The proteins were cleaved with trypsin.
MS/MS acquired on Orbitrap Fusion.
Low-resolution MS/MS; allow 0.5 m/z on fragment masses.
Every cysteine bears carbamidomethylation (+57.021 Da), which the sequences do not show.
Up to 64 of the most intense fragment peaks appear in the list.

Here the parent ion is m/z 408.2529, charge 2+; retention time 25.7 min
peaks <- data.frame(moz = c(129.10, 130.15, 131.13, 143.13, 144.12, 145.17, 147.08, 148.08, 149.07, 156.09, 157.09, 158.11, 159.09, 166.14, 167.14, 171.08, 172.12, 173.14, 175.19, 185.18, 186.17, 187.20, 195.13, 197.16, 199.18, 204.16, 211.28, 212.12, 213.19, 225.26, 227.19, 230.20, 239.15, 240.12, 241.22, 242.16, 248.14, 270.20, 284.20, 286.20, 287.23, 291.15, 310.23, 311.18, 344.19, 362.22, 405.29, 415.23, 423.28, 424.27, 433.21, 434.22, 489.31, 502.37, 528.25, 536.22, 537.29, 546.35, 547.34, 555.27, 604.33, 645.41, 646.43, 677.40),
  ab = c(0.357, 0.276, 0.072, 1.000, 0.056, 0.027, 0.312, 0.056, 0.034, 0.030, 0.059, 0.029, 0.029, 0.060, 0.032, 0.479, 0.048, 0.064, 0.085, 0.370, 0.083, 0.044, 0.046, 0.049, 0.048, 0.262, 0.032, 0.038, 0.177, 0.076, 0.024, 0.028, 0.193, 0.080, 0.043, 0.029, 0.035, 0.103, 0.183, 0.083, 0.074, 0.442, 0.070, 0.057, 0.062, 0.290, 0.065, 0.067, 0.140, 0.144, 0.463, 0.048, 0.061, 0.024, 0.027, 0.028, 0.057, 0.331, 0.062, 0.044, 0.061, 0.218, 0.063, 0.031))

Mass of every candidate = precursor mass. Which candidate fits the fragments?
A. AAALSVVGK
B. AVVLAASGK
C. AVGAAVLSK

Answer: B, AVVLAASGK. Number of matched b and y ions: 4 for A, 9 for B and 3 for C.

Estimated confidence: 99%
Interpreted peaks: y1 147.08; y2 204.16; y3 291.15; y4 362.22; y5 433.21; y6 546.35; y7 645.41; b2 171.08; b3 270.20; y1-18 129.10; y4-18 344.19; y5-18 415.23; a2 143.13; y5 iso1 434.22; y6 iso1 547.34; y7 iso1 646.43